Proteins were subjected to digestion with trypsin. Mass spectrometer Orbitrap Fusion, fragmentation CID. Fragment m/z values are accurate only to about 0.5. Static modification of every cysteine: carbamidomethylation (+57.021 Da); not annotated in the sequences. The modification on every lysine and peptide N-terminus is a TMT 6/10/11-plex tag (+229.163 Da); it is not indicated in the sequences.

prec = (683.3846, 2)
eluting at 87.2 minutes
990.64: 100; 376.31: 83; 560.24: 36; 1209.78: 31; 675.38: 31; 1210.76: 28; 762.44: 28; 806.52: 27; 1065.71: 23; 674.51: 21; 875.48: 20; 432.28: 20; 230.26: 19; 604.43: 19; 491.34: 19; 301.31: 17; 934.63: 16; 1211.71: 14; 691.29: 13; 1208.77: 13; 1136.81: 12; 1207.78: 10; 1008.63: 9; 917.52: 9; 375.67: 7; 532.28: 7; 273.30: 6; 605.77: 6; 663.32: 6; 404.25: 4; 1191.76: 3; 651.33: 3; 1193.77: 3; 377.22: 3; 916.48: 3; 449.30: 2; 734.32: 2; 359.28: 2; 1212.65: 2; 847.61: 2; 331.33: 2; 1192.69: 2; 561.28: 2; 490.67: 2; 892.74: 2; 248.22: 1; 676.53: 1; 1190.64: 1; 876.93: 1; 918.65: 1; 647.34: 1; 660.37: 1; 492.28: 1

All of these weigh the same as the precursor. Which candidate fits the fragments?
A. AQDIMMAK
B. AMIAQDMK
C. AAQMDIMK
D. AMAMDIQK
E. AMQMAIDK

E, peptide AMQMAIDK.

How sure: 99%
Marked peaks: 990.64 -> b7 | 376.31 -> y1 | 560.24 -> b3 | 675.38 -> y4 | 762.44 -> b5 | 806.52 -> y5 | 1065.71 -> y7 | 674.51 -> parent-H2O^2+ | 875.48 -> b6 | 432.28 -> b2 | 604.43 -> y3 | 491.34 -> y2 | 301.31 -> b1 | 934.63 -> y6 | 691.29 -> b4 | 917.52 -> y6-NH3 | 532.28 -> a3 | 273.30 -> a1 | 663.32 -> a4 | 404.25 -> a2 | 377.22 -> y1 M+1 | 916.48 -> y6-H2O | 359.28 -> y1-NH3 | 561.28 -> b3 M+1 | 676.53 -> y4 M+1 | 918.65 -> y6-NH3 M+1 | 492.28 -> y2 M+1